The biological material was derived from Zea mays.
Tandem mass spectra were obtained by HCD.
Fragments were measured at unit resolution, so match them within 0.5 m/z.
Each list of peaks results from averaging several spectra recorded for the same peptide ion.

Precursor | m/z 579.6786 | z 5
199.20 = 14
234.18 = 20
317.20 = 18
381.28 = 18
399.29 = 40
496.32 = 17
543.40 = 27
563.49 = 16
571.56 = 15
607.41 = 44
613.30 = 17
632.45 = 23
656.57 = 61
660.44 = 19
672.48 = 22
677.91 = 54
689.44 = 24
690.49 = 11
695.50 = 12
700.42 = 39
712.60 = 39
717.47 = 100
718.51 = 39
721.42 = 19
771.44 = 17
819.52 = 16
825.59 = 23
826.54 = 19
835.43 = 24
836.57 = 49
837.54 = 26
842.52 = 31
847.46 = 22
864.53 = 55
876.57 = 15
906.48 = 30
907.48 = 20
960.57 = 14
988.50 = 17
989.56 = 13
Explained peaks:
y2 +SK: 234.18
y3 +M(+15.99): 381.28
y5 +PE: 607.41
y6 +N: 721.42
y7 +N: 835.43
y8 +A: 906.48
y18^3: 677.91
b3 +RLE: 399.29
b5 +NF: 660.44
b6 +G: 717.47
b7 +F: 864.53
b4-NH3: 496.32
b6-NH3: 700.42
b7-NH3: 847.46
b8-NH3: 960.57
b14-H2O^2: 771.44
a5: 632.45
a6: 689.44
b6 13C: 718.51
y8 13C: 907.48
ID: RLENFGFIQSRPGGEYHANNPEM(+15.99)SK
Confidence: highly likely, 90%
PTMs: oxidation on M23
Molecular formula: C125H188N38O40S
Calculated mass: 2893.3566 Da
Share of listed intensity explained: 58%
Protein's organism: Zea mays
Residues the ladder does not order: R1-E3, N4-F5, I8-H17, P21-E22, S24-K25